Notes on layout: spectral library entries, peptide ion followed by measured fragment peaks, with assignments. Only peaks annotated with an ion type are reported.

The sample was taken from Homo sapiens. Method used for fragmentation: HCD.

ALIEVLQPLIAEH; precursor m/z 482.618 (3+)
Masse 156.077 Int. 1.00 <y1>
Masse 157.134 Int. 1.00 <a2>
Masse 243.133 Int. 0.64 <internal-IE>
Masse 356.157 Int. 0.63 <y3>
Masse 679.378 Int. 0.61 <y6>
Masse 185.128 Int. 0.60 <b2>
Masse 183.149 Int. 0.57 <internal-PL-CO>
Masse 469.241 Int. 0.53 <y4>
Masse 110.072 Int. 0.50 <H immonium>
Masse 526.321 Int. 0.46 <b5>
Masse 211.145 Int. 0.41 <internal-PL>
Masse 201.124 Int. 0.41 <internal-EV-CO>
Masse 101.072 Int. 0.40 <Q immonium>
Masse 427.255 Int. 0.38 <b4>
Masse 342.203 Int. 0.34 <internal-IEV>
Masse 199.181 Int. 0.31 <internal-LI-CO>
Masse 298.213 Int. 0.28 <b3>
Masse 340.191 Int. 0.28 <y6++>
Masse 267.109 Int. 0.28 <y2-H2O>
Masse 285.120 Int. 0.16 <y2>
Masse 582.322 Int. 0.15 <y5>
Masse 524.308 Int. 0.15 <internal-PLIAE>
Masse 324.228 Int. 0.14 <internal-PLI>
Masse 229.119 Int. 0.12 <internal-EV>
Masse 639.398 Int. 0.10 <b6>
Masse 242.149 Int. 0.09 <internal-LQ>
Masse 227.176 Int. 0.09 <internal-LI>
Masse 498.326 Int. 0.09 <a5>
Probability correct: 99%